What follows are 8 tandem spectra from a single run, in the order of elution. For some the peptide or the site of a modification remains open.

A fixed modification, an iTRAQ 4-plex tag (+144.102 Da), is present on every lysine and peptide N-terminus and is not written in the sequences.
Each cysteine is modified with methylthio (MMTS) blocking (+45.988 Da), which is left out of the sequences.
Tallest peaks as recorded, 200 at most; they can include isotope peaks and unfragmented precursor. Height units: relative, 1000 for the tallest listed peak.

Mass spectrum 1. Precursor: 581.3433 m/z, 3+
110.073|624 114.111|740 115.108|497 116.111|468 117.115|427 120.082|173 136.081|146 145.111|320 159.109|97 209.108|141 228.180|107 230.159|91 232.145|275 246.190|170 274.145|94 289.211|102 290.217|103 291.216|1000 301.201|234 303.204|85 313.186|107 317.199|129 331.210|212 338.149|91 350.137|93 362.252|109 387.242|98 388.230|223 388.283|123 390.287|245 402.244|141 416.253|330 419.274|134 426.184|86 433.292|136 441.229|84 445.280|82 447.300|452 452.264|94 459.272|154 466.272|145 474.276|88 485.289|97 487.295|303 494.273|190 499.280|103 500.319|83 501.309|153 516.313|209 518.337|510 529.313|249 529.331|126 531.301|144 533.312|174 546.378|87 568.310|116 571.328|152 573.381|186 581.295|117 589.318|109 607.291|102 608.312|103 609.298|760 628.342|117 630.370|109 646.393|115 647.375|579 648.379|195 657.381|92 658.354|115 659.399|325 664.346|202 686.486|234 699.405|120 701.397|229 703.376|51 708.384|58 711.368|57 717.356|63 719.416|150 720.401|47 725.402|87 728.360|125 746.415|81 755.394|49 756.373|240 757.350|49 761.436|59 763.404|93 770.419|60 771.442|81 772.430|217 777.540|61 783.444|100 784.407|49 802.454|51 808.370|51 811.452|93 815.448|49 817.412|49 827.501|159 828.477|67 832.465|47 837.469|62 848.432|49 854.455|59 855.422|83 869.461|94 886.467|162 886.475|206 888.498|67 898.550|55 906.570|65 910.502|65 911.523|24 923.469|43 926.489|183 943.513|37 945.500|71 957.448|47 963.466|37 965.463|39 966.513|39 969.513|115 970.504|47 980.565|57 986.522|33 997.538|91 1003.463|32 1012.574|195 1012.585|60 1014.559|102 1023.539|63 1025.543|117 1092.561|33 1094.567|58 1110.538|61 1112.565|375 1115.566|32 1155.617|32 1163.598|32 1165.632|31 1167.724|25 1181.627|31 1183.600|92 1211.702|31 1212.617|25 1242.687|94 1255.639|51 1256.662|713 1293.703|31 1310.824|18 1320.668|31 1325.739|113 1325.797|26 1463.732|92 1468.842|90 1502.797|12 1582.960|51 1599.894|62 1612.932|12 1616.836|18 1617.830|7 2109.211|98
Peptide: KRIEDEHIAAK [low]
What each peak is:
y1+ 291.22
y2+ 362.25
y3+ 433.29
y4+ 546.38
y10+ 1325.74
b3+ 686.49
Imm-H 110.07
intact tag 145.11
reporter ion 114.11
reporter ion 115.11
reporter ion 116.11
reporter ion 117.12

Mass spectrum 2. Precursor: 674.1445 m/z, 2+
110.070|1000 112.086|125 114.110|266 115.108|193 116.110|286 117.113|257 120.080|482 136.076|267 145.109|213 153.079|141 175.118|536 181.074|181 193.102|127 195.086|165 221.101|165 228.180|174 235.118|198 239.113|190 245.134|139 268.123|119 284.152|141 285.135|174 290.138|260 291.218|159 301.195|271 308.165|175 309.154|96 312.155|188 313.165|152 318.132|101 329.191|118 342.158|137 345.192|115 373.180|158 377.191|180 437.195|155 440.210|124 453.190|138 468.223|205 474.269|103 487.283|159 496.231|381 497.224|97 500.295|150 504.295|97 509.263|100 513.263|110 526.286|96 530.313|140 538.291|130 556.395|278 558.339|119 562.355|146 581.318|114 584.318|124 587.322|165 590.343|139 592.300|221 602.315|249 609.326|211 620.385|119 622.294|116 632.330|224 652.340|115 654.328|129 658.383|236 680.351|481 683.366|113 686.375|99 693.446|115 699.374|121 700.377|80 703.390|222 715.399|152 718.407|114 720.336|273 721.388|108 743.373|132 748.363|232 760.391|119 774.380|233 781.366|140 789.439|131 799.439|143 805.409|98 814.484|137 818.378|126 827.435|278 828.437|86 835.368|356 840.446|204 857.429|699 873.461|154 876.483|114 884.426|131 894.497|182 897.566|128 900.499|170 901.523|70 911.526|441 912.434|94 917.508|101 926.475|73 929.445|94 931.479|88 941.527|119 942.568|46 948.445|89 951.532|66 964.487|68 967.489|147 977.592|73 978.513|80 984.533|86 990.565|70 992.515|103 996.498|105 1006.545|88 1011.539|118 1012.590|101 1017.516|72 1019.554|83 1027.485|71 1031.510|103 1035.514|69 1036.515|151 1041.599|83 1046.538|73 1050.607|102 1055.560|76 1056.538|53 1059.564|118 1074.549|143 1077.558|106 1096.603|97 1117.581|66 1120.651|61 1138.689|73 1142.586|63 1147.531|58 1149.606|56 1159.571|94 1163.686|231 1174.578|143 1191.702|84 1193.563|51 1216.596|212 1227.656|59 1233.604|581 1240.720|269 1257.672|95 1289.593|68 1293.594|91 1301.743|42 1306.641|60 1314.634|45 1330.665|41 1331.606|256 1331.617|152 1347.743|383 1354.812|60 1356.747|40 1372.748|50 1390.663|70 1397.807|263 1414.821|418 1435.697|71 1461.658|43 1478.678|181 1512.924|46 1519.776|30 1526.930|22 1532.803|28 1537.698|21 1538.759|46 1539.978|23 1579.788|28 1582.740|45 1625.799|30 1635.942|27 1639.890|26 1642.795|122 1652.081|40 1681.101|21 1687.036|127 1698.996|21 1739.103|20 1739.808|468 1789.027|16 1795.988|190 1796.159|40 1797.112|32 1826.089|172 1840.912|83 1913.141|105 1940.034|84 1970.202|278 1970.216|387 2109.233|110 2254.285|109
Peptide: no reliable match

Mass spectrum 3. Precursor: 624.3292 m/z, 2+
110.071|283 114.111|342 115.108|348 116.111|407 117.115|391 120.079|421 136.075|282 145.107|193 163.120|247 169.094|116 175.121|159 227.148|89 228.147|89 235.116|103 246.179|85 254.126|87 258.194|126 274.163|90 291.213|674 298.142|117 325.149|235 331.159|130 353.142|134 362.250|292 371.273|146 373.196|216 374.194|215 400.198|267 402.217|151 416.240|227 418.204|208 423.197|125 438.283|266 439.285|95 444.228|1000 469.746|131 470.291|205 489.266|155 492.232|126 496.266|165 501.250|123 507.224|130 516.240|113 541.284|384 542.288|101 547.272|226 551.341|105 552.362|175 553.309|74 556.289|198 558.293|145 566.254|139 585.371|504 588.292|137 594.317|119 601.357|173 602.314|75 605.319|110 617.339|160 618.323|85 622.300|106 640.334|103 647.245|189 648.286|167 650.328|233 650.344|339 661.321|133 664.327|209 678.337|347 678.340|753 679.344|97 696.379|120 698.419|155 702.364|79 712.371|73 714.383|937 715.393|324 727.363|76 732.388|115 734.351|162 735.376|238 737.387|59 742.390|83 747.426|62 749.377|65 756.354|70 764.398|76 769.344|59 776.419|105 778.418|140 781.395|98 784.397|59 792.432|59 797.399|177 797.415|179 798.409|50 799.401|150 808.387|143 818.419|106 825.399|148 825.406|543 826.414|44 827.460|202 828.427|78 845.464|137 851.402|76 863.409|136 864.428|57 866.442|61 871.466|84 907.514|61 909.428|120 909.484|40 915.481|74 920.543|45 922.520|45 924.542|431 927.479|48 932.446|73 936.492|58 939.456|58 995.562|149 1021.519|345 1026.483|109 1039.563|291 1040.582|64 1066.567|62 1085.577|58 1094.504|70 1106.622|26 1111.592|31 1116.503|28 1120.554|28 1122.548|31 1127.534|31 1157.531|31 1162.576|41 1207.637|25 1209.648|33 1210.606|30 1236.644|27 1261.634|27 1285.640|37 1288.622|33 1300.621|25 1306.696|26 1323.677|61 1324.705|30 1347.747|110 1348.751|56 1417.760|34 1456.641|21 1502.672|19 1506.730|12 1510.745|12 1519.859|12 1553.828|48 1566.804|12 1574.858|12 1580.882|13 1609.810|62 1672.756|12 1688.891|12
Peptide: LQQEAMEVR [low]
What each peak is:
y1+ 175.12
y5+ 605.32
y6+ 734.35
b1+ 258.19
b5+ 714.38
y5-NH3+ 588.29
y7-NH3++ 423.20
b5-H2O+ 696.38
reporter ion 114.11
reporter ion 115.11
reporter ion 116.11
reporter ion 117.12
b5+ isotope 715.39

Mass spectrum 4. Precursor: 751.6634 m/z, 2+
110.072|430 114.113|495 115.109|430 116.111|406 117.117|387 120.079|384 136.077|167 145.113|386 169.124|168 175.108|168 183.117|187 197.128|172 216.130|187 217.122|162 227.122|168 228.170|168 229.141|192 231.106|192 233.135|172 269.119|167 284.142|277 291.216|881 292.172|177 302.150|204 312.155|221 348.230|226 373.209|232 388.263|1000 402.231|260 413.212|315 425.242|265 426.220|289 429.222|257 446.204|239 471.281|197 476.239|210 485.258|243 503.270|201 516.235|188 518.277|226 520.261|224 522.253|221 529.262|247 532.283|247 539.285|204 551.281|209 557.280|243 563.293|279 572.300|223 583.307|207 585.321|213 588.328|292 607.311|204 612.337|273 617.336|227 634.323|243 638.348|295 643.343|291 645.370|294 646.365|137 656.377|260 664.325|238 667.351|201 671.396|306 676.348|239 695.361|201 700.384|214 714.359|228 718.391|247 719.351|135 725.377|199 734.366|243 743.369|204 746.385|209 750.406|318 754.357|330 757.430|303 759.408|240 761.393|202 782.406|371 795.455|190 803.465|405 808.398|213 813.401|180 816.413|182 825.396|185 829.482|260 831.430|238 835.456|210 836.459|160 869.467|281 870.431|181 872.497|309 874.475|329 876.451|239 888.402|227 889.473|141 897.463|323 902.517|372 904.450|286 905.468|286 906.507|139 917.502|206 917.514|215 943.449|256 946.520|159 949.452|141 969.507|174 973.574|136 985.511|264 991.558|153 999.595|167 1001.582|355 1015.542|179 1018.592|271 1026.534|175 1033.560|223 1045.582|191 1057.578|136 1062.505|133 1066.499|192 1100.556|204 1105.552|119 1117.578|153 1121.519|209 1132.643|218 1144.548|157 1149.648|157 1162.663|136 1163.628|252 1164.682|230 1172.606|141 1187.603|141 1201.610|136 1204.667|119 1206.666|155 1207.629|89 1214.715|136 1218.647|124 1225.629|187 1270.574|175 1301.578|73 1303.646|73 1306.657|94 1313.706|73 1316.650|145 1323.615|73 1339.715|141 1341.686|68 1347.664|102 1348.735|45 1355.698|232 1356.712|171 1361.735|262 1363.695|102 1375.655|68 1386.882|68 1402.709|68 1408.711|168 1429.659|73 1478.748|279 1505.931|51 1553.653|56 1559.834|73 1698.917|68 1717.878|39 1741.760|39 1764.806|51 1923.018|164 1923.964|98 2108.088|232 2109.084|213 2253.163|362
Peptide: unknown

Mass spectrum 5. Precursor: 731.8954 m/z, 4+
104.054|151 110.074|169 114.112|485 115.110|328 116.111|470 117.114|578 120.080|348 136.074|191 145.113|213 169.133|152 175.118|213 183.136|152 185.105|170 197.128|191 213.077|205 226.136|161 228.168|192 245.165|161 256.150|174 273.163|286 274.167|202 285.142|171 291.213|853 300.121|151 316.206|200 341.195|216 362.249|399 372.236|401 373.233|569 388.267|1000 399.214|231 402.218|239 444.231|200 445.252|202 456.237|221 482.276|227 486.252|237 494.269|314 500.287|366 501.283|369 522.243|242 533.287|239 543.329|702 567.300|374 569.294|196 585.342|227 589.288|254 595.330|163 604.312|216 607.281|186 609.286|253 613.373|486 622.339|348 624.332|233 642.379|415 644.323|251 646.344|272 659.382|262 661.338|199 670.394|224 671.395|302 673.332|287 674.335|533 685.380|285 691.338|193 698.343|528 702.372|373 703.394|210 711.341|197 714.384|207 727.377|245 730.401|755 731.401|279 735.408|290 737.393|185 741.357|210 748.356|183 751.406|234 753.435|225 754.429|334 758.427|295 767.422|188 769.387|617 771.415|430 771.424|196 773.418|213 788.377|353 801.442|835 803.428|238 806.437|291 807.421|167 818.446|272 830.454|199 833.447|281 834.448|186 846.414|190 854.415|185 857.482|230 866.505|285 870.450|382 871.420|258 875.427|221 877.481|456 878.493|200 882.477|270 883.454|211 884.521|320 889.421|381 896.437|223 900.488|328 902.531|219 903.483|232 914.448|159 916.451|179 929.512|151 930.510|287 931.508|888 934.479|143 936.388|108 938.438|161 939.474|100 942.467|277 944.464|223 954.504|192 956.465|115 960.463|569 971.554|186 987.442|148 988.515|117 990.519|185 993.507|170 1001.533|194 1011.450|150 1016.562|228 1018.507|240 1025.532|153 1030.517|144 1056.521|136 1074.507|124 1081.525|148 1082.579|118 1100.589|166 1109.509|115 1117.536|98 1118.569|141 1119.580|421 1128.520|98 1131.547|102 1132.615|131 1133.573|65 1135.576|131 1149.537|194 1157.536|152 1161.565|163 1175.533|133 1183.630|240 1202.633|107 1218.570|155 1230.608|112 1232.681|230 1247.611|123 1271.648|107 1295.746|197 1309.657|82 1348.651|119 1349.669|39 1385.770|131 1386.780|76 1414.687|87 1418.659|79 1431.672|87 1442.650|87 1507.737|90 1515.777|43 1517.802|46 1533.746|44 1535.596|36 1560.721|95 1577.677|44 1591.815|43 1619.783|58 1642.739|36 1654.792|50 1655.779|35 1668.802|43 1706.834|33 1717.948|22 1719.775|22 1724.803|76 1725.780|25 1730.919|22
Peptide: no peptide assigned

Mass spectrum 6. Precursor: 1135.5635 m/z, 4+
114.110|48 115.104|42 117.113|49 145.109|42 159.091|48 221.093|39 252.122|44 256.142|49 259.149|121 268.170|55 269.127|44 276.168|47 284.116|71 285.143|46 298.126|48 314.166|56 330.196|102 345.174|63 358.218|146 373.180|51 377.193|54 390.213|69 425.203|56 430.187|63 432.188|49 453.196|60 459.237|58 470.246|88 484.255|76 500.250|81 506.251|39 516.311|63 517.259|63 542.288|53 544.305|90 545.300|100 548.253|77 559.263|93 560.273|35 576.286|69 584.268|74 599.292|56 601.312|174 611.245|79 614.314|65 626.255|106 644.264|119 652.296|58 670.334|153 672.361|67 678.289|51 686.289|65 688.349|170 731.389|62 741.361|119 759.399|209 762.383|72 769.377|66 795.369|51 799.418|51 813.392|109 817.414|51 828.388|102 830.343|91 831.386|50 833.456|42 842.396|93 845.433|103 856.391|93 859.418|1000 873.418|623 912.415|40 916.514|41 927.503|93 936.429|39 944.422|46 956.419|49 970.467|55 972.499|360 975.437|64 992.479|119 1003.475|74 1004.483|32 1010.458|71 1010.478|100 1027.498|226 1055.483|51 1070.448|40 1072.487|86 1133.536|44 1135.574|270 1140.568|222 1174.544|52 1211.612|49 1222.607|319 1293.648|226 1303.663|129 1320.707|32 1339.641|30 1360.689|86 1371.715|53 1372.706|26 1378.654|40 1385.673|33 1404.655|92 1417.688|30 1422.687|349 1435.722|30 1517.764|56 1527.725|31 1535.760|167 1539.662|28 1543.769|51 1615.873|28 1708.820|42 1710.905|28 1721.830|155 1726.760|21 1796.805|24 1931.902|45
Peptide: none found

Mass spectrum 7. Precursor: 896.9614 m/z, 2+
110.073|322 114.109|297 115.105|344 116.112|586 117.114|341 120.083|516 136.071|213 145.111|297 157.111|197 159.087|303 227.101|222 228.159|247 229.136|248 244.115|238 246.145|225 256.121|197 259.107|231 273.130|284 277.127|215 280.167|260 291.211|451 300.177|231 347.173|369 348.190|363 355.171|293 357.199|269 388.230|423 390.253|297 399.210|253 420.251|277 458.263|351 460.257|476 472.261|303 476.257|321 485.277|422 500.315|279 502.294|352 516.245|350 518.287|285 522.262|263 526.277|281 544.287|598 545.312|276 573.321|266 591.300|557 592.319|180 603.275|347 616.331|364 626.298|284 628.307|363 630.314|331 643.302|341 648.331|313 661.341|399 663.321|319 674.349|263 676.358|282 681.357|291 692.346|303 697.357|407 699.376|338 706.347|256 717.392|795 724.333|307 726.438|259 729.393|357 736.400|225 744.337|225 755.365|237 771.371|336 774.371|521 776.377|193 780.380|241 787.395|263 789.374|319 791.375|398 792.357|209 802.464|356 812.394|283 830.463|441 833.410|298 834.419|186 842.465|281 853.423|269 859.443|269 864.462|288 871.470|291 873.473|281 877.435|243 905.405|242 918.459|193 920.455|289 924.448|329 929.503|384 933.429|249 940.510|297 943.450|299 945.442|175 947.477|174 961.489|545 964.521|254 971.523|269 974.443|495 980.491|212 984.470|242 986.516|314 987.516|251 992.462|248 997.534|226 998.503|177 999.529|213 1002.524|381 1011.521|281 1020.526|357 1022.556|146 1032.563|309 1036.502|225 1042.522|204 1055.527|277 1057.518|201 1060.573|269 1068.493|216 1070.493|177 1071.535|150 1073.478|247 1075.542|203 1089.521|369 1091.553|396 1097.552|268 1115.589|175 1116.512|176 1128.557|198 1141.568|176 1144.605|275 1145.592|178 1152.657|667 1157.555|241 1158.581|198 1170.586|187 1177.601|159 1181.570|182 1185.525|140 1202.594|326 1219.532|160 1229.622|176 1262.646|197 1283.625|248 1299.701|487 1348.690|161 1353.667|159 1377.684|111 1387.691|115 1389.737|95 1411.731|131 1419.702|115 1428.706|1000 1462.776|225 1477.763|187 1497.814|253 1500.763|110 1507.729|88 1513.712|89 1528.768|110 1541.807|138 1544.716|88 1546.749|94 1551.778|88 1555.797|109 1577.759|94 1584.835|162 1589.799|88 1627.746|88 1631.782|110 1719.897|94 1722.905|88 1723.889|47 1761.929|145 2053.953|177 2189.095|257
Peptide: no confident match

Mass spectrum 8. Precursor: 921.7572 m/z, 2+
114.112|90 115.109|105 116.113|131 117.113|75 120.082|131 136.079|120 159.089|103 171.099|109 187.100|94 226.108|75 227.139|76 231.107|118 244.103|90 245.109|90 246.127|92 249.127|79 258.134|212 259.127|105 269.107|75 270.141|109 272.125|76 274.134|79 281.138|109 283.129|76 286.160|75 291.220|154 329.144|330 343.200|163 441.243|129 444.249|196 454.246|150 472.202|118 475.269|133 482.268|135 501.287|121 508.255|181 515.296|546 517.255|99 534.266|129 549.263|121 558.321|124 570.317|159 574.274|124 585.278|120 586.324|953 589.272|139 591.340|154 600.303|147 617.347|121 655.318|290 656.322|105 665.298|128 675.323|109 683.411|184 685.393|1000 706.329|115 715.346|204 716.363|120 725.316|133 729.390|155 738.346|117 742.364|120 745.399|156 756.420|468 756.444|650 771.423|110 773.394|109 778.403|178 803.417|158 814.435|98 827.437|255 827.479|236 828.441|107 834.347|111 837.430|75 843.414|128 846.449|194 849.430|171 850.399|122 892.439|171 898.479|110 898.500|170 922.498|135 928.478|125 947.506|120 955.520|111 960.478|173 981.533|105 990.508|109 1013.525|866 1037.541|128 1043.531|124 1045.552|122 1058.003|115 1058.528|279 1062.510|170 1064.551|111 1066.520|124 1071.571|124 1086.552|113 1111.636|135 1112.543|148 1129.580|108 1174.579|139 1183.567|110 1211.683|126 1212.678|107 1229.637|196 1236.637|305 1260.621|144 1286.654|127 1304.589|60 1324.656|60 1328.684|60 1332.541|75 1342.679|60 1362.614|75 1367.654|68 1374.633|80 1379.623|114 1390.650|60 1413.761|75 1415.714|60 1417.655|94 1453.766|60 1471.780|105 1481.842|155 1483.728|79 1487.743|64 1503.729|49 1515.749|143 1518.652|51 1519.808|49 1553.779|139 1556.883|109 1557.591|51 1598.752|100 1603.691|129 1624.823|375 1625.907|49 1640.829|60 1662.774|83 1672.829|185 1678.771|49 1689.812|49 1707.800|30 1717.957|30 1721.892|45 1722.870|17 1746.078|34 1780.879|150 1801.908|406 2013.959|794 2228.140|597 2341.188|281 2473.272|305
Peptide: no reliable match

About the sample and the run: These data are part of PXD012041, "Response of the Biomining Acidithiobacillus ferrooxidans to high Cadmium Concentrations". The biological source of the sample is Acidithiobacillus ferrooxidans ATCC 53993. Recorded for this sample: strain: ATCC 53993; material: cells; itraq mix: control (114), adapted to 100 mM CdSO4 (115), 60 min shock in 75 mM CdSO4 (116). Protease for the digest: trypsin. Data were collected on TripleTOF 5600.